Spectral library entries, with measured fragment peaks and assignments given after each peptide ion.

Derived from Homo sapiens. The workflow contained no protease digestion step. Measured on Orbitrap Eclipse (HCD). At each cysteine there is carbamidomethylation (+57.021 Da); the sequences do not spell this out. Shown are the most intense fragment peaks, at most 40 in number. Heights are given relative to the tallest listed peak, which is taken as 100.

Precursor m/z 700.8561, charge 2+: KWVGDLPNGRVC
120.079 (17)
129.101 (48)
136.075 (8)
159.089 (17) (imm. W)
170.058 (8)
181.550 (11)
183.148 (11)
210.024 (10)
226.117 (11)
229.154 (9)
286.150 (9)
298.153 (18) (b2-NH3)
408.197 (8)
414.247 (11) (b3)
491.242 (9) (y4)
517.255 (96)
517.589 (100)
517.925 (67)
568.291 (8) (b5-H2O)
586.293 (8) (b5)
611.313 (14)
630.321 (8)
634.323 (15)
634.572 (12)
635.313 (8)
647.325 (8)
691.353 (10)
692.334 (11) (p-NH3(2+))
692.847 (9)
721.357 (8)
770.040 (9)
775.367 (8)
815.417 (60) (y7)
930.435 (9) (y8)
987.465 (54) (y9)
989.464 (7)
1086.532 (61) (y10)
1088.559 (10)
1096.436 (11)
1272.603 (26) (y11)
Estimated confidence: confident, 99%

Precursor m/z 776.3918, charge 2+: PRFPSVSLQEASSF
120.079 (32) (imm. F)
166.085 (68) (y1)
175.070 (24) (int(SS))
235.106 (20) (y2-H2O)
242.149 (15) (int(LQ))
253.117 (81) (y2)
254.161 (36) (b2)
258.108 (29) (int(QE))
329.154 (19)
340.150 (24) (y3)
401.230 (22) (b3)
506.782 (31) (b9(2+))
557.305 (16)
571.304 (76) (b10(2+))
585.315 (30) (b5)
606.823 (53) (b11(2+))
641.333 (24) (b12-H2O(2+))
641.834 (25) (b12-H2O(2+) M+1)
650.332 (32) (b12(2+))
650.844 (21)
656.383 (38) (a6)
684.383 (72) (b6)
684.848 (23) (b13-H2O(2+))
685.368 (42)
753.401 (48) (b7-H2O)
758.384 (17)
767.391 (16) (p-H2O(2+))
767.889 (20) (p-H2O(2+) M+1)
771.410 (78) (b7)
856.503 (58) (a8)
884.499 (100) (b8)
984.565 (27) (a9)
1012.555 (85) (b9)
1113.597 (33) (a10)
1141.599 (81) (b10)
1184.636 (29) (a11)
1212.632 (65) (b11)
1271.669 (18) (a12)
1281.643 (21) (b12-H2O)
1299.663 (36) (b12)
Estimated confidence: confident, 99%

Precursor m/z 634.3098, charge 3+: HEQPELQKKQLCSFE
120.078 (100) (imm. F)
129.100 (41)
133.041 (21) (imm. C(cam))
148.058 (47) (y1)
159.089 (49)
207.111 (34)
211.153 (30)
228.179 (23)
235.109 (17)
239.110 (20) (a2)
256.173 (19)
267.106 (73) (b2)
295.126 (45) (y2)
377.152 (78) (b3-H2O)
378.149 (24)
395.163 (65) (b3)
420.132 (25)
506.254 (20)
570.285 (20)
575.961 (21)
576.292 (47)
591.303 (17)
621.258 (58) (b5)
622.272 (21)
624.329 (22)
624.830 (31)
625.320 (43)
629.327 (17)
636.989 (30)
680.364 (20) (b11(2+))
713.040 (19)
713.377 (28)
734.342 (29) (b6)
760.377 (18) (b12(2+))
800.378 (16)
803.897 (25) (b13(2+))
809.408 (21)
862.404 (21) (b7)
1011.480 (47)
1025.442 (20)
Estimated confidence: confident, 99%

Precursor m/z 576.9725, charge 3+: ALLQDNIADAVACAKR
127.073 (1)
131.069 (3)
133.085 (100)
133.105 (2)
145.085 (13)
157.133 (8) (a2)
171.102 (1)
175.093 (2)
177.112 (36)
181.540 (4)
181.581 (4)
185.127 (5) (b2)
189.111 (7)
195.121 (4)
215.128 (6)
221.139 (5)
233.138 (2)
239.148 (4)
251.149 (2)
283.179 (2)
295.176 (2)
515.937 (2)
533.332 (2)
534.293 (3) (y4)
605.329 (5) (y5)
652.333 (5) (y12(2+))
653.328 (2)
704.391 (2) (y6)
707.353 (2) (y13-H2O(2+))
707.853 (3) (y13-NH3(2+))
708.355 (4) (y13-NH3(2+) M+1)
716.363 (3) (y13(2+))
716.861 (5) (y13(2+) M+1)
717.349 (2)
772.906 (4) (y14(2+))
773.405 (6) (y14(2+) M+1)
775.429 (4) (y7)
890.458 (4) (y8)
961.502 (8) (y9)
1303.715 (2)
Estimated confidence: confident, 99%

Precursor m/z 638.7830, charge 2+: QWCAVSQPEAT
120.065 (13) (y1)
133.042 (9) (imm. C(cam))
173.091 (15) (y2-H2O)
191.102 (15) (y2)
199.107 (35) (int(PE-CO))
216.097 (10) (int(SQ))
227.102 (100) (int(PE))
232.074 (6) (int(CA))
270.126 (8)
287.150 (11) (a2)
297.135 (8) (b2-H2O)
298.138 (59) (int(PEA))
315.147 (14) (b2)
329.091 (6)
331.142 (9) (int(CAV))
367.141 (12)
399.187 (24) (y4-H2O)
417.197 (75) (y4)
418.186 (14)
438.177 (20)
457.164 (7) (b3-H2O)
458.149 (29) (b3-NH3)
459.162 (6)
475.174 (13) (b3)
528.206 (16) (b4-H2O)
529.189 (30) (b4-NH3)
546.216 (26) (b4)
614.278 (6) (y6-H2O)
617.279 (6)
627.268 (14) (b5-H2O)
628.259 (16) (b5-NH3)
645.278 (32) (b5)
714.302 (10) (b6-H2O)
715.296 (8) (b6-NH3)
732.316 (9) (b6)
743.291 (7)
824.347 (7)
825.336 (7)
842.354 (29) (b7-H2O)
860.366 (38) (b7)
Estimated confidence: confident, 99%